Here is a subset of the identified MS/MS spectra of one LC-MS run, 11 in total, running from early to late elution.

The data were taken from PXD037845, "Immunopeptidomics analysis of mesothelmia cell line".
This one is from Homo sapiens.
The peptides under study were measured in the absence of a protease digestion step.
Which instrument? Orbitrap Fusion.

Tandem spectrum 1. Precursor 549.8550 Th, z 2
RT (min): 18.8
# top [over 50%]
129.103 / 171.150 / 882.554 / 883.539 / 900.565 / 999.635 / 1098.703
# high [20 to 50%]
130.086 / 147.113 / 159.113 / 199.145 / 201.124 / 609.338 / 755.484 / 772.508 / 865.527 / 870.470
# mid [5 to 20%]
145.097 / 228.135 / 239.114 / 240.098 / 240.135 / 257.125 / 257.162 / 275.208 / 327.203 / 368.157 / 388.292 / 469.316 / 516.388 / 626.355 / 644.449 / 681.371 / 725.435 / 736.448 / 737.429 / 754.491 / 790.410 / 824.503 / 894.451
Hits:
* VVQQQKLKK: 99%
Elemental formula: C49H91N15O13 | Theoretical neutral mass: 1097.6921 Da | Protein: Leydig cell tumor 10 kDa protein homolog (C19orf53, Q9UNZ5)
Peak identities:
m/z 129.103: y1-H2O
m/z 130.086: y1-NH3
m/z 147.113: y1
m/z 171.150: a2
m/z 199.145: b2
m/z 228.135: int VQ
m/z 257.125: int QQ
m/z 257.162: int QK
m/z 275.208: y2
m/z 327.203: b3
m/z 388.292: y3
m/z 516.388: y4
m/z 644.449: y5
m/z 755.484: y6-NH3
m/z 772.508: y6
m/z 824.503: b7
m/z 883.539: y7-NH3
m/z 900.565: y7
m/z 999.635: y8
m/z 1098.703: precursor

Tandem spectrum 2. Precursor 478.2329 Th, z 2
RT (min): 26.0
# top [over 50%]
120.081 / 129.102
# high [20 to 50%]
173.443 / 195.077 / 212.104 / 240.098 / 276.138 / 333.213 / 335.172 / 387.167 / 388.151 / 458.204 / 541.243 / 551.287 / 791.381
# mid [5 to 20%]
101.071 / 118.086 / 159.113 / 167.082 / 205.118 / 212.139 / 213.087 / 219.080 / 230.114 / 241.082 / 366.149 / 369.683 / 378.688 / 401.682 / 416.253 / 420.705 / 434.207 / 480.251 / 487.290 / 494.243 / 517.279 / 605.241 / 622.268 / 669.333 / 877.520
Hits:
* QEFAM(+15.99)KSV: 99%
Elemental formula: C41H66N10O14S | Theoretical neutral mass: 954.4481 Da | Protein: Leucine zipper putative tumor suppressor 3 (LZTS3, O60299)
Peak identities:
m/z 101.071: a1
m/z 118.086: y1
m/z 120.081: imm F
m/z 205.118: y2
m/z 219.080: int AM(+15.99)
m/z 230.114: a2
m/z 240.098: b2-H2O
m/z 241.082: b2-NH3
m/z 276.138: int M(+15.99)K
m/z 333.213: y3
m/z 366.149: int FAM(+15.99)
m/z 387.167: b3-H2O
m/z 388.151: b3-NH3
m/z 416.253: y4-CH4SO
m/z 434.207: int AM(+15.99)KS
m/z 458.204: b4-H2O
m/z 480.251: y4
m/z 487.290: y5-CH4SO
m/z 494.243: int FAM(+15.99)K
m/z 551.287: y5
m/z 605.241: b5-H2O

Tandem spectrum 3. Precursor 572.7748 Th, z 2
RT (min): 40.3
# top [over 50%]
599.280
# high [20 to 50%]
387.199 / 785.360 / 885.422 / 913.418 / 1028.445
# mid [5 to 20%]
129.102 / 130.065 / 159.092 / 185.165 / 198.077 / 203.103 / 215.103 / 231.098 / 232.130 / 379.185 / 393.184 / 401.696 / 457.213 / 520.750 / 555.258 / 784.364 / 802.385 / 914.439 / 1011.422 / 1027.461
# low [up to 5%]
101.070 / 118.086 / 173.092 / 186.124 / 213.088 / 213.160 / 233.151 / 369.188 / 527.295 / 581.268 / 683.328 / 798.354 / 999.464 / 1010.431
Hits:
* TERPDWQNV: 99%
Elemental formula: C49H73N15O17 | Theoretical neutral mass: 1143.5309 Da | Protein: Cytospin-A (SPECC1L, Q69YQ0)
Peak identities:
m/z 101.070: imm Q
m/z 118.086: y1
m/z 159.092: imm W
m/z 203.103: a2
m/z 213.088: b2-H2O
m/z 215.103: y2-NH3
m/z 231.098: b2
m/z 232.130: y2
m/z 369.188: b3-H2O
m/z 387.199: b3
m/z 393.184: b6(2+)
m/z 457.213: b7(2+)
m/z 581.268: b5-H2O
m/z 599.280: b5
m/z 785.360: b6
m/z 885.422: a7
m/z 913.418: b7
m/z 999.464: a8
m/z 1010.431: b8-NH3
m/z 1027.461: b8

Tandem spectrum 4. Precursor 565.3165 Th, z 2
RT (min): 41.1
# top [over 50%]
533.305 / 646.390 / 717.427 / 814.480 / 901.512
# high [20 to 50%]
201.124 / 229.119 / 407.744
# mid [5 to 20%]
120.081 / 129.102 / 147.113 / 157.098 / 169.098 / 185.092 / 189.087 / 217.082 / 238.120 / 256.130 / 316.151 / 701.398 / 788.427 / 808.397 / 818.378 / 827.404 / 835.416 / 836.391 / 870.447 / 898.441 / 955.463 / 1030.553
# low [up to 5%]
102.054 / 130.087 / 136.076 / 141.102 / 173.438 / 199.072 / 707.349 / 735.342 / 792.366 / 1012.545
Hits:
* VESPAIGRTSI: 99%
Elemental formula: C48H84N14O17 | Theoretical neutral mass: 1128.6139 Da | Protein: Centrosomal protein of 295 kDa (CEP295, Q9C0D2)
Peak identities:
m/z 102.054: imm E
m/z 141.102: int PA-CO
m/z 157.098: int SP-CO
m/z 169.098: int PA
m/z 185.092: int SP
m/z 189.087: int TS
m/z 199.072: int ES-H2O
m/z 201.124: a2
m/z 217.082: int ES
m/z 229.119: b2
m/z 238.120: int SPA-H2O
m/z 256.130: int SPA
m/z 316.151: b3
m/z 407.744: y8(2+)
m/z 533.305: y5
m/z 646.390: y6
m/z 717.427: y7
m/z 814.480: y8
m/z 901.512: y9
m/z 1012.545: y10-H2O
m/z 1030.553: y10

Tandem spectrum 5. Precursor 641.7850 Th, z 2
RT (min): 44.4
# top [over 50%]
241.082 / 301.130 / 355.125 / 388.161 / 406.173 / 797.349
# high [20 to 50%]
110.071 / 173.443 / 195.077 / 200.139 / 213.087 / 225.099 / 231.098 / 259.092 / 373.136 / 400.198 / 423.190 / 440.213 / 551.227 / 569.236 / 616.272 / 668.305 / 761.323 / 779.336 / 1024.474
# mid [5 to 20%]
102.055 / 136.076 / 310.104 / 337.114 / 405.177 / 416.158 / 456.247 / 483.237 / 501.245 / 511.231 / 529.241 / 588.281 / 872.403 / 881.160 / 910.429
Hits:
* EENIEVYHSY: 99%
Elemental formula: C57H79N13O21 | Theoretical neutral mass: 1281.5513 Da | Protein: Thioredoxin reductase 1, cytoplasmic (TXNRD1, Q16881)
Peak identities:
m/z 102.055: a1
m/z 110.071: imm H
m/z 136.076: imm Y
m/z 225.099: int HS
m/z 231.098: a2
m/z 241.082: b2-H2O
m/z 259.092: b2
m/z 301.130: int YH
m/z 355.125: b3-H2O
m/z 373.136: b3
m/z 388.161: y3-H2O
m/z 400.198: int VYH
m/z 406.173: y3
m/z 456.247: int NIEV
m/z 529.241: int EVYH
m/z 551.227: y4-H2O
m/z 569.236: y4
m/z 668.305: y5
m/z 779.336: y6-H2O
m/z 797.349: y6
m/z 910.429: y7
m/z 1024.474: y8

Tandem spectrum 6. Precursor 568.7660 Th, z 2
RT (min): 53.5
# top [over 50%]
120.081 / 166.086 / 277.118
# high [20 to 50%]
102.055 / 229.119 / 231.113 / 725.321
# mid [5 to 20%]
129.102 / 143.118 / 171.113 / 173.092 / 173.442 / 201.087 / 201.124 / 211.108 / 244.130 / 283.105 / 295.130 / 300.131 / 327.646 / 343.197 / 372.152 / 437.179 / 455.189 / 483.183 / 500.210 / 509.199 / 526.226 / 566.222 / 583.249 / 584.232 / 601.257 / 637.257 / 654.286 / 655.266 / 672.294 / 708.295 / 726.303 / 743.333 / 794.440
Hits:
* AENGQTAAVEF: 99%
Elemental formula: C48H73N13O19 | Theoretical neutral mass: 1135.5146 Da | Protein: Serine/threonine-protein phosphatase 6 regulatory ankyrin repeat subunit C (ANKRD52, Q8NB46)
Peak identities:
m/z 102.055: imm E
m/z 120.081: imm F
m/z 143.118: int AV-CO
m/z 166.086: y1
m/z 171.113: int AV
m/z 173.092: a2
m/z 201.087: b2
m/z 201.124: int VE-CO
m/z 211.108: int VE-H2O
m/z 229.119: int VE
m/z 244.130: int TAA
m/z 277.118: y2-H2O
m/z 295.130: y2
m/z 300.131: int NGQ
m/z 343.197: int TAAV
m/z 372.152: b4
m/z 483.183: b5-NH3
m/z 500.210: b5
m/z 583.249: b6-H2O
m/z 584.232: b6-NH3
m/z 601.257: b6
m/z 654.286: b7-H2O
m/z 655.266: b7-NH3
m/z 672.294: b7
m/z 725.321: b8-H2O
m/z 726.303: b8-NH3
m/z 743.333: b8

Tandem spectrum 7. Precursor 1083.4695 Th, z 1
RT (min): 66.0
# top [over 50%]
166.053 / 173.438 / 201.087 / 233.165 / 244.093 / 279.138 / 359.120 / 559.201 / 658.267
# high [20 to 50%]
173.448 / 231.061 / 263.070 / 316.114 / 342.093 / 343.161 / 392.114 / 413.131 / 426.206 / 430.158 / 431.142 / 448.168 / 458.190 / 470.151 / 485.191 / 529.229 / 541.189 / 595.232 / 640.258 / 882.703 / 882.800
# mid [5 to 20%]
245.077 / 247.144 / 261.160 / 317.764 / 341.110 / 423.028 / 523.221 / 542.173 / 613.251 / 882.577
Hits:
* AEDDQVFLM(+15.99): 99%
Elemental formula: C46H70N10O18S | Theoretical neutral mass: 1082.4590 Da | Protein: Cytoplasmic dynein 1 light intermediate chain 1 (DYNC1LI1, Q9Y6G9)
Peak identities:
m/z 166.053: y1
m/z 201.087: b2
m/z 279.138: y2
m/z 316.114: b3
m/z 343.161: int DQV
m/z 359.120: int DDQ
m/z 413.131: b4-H2O
m/z 426.206: y3
m/z 431.142: b4
m/z 458.190: int DDQV
m/z 541.189: b5-H2O
m/z 542.173: b5-NH3
m/z 559.201: b5
m/z 640.258: b6-H2O
m/z 658.267: b6

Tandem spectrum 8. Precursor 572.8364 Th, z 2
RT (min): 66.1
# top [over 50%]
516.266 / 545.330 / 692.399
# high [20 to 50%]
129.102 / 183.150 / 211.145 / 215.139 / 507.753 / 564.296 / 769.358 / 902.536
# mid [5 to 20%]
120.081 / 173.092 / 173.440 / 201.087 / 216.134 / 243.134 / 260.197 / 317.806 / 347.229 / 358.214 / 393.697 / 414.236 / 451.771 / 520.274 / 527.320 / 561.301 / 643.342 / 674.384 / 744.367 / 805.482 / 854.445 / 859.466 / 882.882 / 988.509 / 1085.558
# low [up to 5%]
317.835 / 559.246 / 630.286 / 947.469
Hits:
* IEPIFPTSKI: 99%
Elemental formula: C55H89N11O15 | Theoretical neutral mass: 1143.6540 Da | Protein: Protein O-mannosyl-transferase TMTC3 (TMTC3, Q6ZXV5)
Peak identities:
m/z 120.081: imm F
m/z 215.139: a2
m/z 243.134: b2
m/z 260.197: y2
m/z 347.229: y3
m/z 358.214: int PIF
m/z 414.236: int PTSK
m/z 451.771: y8(2+)
m/z 527.320: y5-H2O
m/z 545.330: y5
m/z 643.342: int PIFPTS
m/z 674.384: y6-H2O
m/z 692.399: y6
m/z 805.482: y7
m/z 902.536: y8
Probable second peptide in the scan: REESGARINI (2+, m/z 572.81): b5 559.246, b6 630.286, y8 859.466, y9 988.509

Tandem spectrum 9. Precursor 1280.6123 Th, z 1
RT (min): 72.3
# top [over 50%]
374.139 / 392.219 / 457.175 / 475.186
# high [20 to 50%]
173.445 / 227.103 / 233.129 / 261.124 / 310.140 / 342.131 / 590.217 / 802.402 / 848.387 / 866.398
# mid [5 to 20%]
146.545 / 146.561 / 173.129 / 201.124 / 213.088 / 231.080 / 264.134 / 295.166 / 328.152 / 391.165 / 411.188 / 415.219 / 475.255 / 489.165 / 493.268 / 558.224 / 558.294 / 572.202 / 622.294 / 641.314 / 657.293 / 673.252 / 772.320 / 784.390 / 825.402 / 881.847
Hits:
* TVVDPEM(+15.99)TPYL: 99%
Elemental formula: C57H89N11O20S | Theoretical neutral mass: 1279.6006 Da | Protein: NEDD8 ultimate buster 1 (NUB1, Q9Y5A7)
Peak identities:
m/z 173.129: a2
m/z 201.124: b2
m/z 295.166: y2
m/z 342.131: int DPE
m/z 374.139: int PEM(+15.99)
m/z 392.219: y3
m/z 415.219: b4
m/z 475.186: int PEM(+15.99)T
m/z 475.255: y4-H2O
m/z 489.165: int DPEM(+15.99)
m/z 493.268: y4
m/z 622.294: y5-H2O
m/z 641.314: b6
m/z 802.402: y7-CH4SO
m/z 825.402: b8-CH4SO
m/z 848.387: y7-H2O
m/z 866.398: y7

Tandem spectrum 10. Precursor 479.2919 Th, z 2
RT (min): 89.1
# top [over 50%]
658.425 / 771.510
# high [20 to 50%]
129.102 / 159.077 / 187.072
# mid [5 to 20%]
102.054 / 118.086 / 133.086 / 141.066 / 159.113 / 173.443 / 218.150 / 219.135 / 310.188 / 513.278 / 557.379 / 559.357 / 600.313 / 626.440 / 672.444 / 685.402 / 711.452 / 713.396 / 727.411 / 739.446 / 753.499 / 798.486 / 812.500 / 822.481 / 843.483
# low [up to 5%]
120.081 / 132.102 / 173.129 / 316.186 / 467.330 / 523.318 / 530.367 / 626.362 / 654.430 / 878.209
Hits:
* GELGRILTV: 98%
Elemental formula: C42H76N12O13 | Theoretical neutral mass: 956.5655 Da | Protein: ATP-binding cassette sub-family A member 2 (ABCA2, Q9BZC7)
Peak identities:
m/z 102.054: imm E
m/z 118.086: y1
m/z 159.077: a2
m/z 187.072: b2
m/z 219.135: y2
m/z 513.278: b5
m/z 626.362: b6
m/z 658.425: y6
m/z 711.452: a7
m/z 739.446: b7
m/z 753.499: y7-H2O
m/z 771.510: y7
m/z 822.481: b8-H2O

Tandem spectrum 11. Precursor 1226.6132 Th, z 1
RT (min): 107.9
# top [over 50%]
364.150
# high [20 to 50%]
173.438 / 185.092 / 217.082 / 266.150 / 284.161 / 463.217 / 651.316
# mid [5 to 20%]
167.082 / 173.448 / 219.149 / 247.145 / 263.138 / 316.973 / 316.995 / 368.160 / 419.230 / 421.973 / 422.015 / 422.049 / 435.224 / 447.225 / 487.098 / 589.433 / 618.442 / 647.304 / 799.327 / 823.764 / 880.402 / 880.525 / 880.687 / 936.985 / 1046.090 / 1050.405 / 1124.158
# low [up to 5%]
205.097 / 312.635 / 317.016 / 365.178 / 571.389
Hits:
* SEFVIPSVYW: 99%
Elemental formula: C61H83N11O16 | Theoretical neutral mass: 1225.6019 Da | Protein: E3 ubiquitin-protein ligase makorin-2 (MKRN2, Q9H000)
Peak identities:
m/z 205.097: y1
m/z 217.082: b2
m/z 266.150: int PSV-H2O
m/z 284.161: int PSV
m/z 364.150: b3
m/z 368.160: y2
m/z 435.224: a4
m/z 447.225: int PSVY
m/z 463.217: b4
m/z 651.316: y5